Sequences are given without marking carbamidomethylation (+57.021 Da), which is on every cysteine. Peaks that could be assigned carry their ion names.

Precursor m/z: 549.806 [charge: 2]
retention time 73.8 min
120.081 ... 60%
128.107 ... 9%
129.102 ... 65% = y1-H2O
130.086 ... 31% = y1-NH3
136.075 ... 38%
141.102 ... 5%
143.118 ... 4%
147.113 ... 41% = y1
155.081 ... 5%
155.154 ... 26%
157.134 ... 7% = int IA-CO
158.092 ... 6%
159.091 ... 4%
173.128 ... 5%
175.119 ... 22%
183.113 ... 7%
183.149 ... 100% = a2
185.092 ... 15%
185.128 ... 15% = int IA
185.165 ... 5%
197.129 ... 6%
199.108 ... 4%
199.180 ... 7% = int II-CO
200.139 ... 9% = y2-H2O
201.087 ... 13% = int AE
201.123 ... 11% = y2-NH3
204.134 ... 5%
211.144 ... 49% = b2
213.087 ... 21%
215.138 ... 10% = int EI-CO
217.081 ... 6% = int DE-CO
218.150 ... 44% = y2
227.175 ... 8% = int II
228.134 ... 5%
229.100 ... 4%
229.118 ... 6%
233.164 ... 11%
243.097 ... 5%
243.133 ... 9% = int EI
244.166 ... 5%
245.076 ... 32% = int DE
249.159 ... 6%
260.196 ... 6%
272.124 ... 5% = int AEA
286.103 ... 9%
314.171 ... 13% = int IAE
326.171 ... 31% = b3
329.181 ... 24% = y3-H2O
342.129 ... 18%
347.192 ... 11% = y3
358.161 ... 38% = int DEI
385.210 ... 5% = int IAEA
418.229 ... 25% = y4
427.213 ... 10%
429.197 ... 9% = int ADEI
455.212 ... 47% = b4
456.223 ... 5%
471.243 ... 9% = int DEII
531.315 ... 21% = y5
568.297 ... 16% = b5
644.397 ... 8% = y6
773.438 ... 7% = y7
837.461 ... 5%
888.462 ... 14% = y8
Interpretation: [+26.0157]-IADEIIAEAK
Probability correct: 0.90
Next best: -
Modified residues: an acetaldehyde adduct on the N-terminus
Theoretical neutral mass: 1097.5968 Da
Backbone bonds with an ion: 8 of 9
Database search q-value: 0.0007
Protein: Elongation factor G (TDE_0947, Q73P52)
Protein positions: 675-684
Observed mass: 1097.597 Da
Residues whose order the peaks leave open: I1-A2

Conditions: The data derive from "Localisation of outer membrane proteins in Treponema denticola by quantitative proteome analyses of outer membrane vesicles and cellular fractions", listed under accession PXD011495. The biological source of the sample is Treponema denticola ATCC 35405. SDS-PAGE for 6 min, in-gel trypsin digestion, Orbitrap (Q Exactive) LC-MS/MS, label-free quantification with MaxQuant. Proteins were cut into peptides with trypsin. The mass spectrometer used for acquisition was Q Exactive.